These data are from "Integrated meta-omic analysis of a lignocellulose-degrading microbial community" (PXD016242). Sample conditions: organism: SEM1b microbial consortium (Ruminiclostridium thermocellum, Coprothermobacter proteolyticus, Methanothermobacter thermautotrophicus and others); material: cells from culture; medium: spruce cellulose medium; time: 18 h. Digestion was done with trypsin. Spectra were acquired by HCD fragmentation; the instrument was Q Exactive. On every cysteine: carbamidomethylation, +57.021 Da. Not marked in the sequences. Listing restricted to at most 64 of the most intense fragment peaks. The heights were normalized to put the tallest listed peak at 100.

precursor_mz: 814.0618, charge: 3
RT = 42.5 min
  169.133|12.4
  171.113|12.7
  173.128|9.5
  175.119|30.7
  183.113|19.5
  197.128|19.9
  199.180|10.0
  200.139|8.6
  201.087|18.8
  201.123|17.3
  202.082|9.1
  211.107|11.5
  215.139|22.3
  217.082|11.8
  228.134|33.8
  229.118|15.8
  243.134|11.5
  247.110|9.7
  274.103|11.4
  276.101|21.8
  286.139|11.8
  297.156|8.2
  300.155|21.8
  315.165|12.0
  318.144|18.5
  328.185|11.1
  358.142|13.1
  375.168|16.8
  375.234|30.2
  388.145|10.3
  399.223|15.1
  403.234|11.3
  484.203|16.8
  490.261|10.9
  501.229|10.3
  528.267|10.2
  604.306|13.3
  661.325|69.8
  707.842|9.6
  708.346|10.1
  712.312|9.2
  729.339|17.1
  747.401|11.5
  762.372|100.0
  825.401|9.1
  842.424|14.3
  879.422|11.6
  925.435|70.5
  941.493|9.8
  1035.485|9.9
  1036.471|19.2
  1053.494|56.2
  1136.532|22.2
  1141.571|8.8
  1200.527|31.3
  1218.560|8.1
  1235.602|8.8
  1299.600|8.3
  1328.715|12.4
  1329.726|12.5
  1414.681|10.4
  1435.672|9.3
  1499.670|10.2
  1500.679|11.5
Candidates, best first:
1. INSEGIDIVAEVM(ox)QYTGNDTVR (99%)
PTMs: oxidation on M13
Chemical formula: C102H166N28O39S
Matched intensity: 81%
Backbone bonds with an ion: 16 of 21
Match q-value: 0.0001
Neutral mass: 2439.164 Da
Order not fixed by the main ion series: I1-N2, E4-G5, I6-D7, A10-E11, T20-V21
Explained peaks:
* 175.12 = y1
* 375.23 = y3
* 490.26 = y4
* 604.31 = y5
* 661.33 = y6
* 762.37 = y7
* 925.44 = y8
* 1053.49 = y9
* 1200.53 = y10
* 1299.60 = y11
* 1499.67 = y13
* 228.13 = b2
* 315.17 = b3
* 501.23 = b5
* 729.34 = b7
* 842.42 = b8
* 941.49 = b9
* 1141.57 = b11
* 1035.49 = y9-H2O
* 1036.47 = y9-NH3
* 1136.53 = y10-CH4SO
* 1235.60 = y11-CH4SO
* 1435.67 = y13-CH4SO
* 211.11 = b2-NH3
* 297.16 = b3-H2O
* 484.20 = b5-NH3
* 712.31 = b7-NH3
* 825.40 = b8-NH3
* 200.14 = a2
* 171.11 = internal GI
* 173.13 = internal TV-CO
* 183.11 = internal TV-H2O
* 201.09 = internal AE
* 201.12 = internal TV
* 202.08 = internal NS
* 217.08 = internal SE
* 229.12 = internal ID
* 247.11 = internal VM(ox)
* 274.10 = internal SEG
* 276.10 = internal M(ox)Q
* 286.14 = internal GID
* 300.16 = internal EGI
* 328.19 = internal DIV
* 375.17 = internal VM(ox)Q
* 388.15 = internal NSEG
* 399.22 = internal GIDI
* 1500.68 = y13 isotope